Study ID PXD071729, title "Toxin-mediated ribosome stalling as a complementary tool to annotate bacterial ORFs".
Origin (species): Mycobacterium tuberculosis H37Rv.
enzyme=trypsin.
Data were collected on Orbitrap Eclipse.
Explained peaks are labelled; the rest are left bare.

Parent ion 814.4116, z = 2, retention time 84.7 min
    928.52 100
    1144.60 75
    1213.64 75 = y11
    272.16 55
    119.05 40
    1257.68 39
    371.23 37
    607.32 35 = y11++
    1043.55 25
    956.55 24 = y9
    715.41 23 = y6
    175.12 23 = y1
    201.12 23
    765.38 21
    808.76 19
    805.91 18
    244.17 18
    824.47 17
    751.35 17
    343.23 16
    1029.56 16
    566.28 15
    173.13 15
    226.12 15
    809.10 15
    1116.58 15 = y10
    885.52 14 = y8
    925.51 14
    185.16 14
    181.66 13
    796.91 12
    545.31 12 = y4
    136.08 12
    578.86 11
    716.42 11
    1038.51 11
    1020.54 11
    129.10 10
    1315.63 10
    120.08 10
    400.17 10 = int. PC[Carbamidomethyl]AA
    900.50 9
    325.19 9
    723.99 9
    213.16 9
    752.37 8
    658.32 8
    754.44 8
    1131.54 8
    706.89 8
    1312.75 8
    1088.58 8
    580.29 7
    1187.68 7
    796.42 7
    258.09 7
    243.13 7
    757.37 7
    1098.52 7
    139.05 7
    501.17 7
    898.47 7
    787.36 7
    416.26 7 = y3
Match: GDIEPC[Carbamidomethyl]AAVGLELQR [99%]
Formula: C68H114N20O24S
Intensity explained: 21%
From protein: Uncharacterized glycosyltransferase Rv1524 (Rv1524, P9WN07)
Taxon: Mycobacterium tuberculosis
Observed mass: 1626.809 Da
Order taken from the database: G1-E4, A8-V9, G10-L11, L13-Q14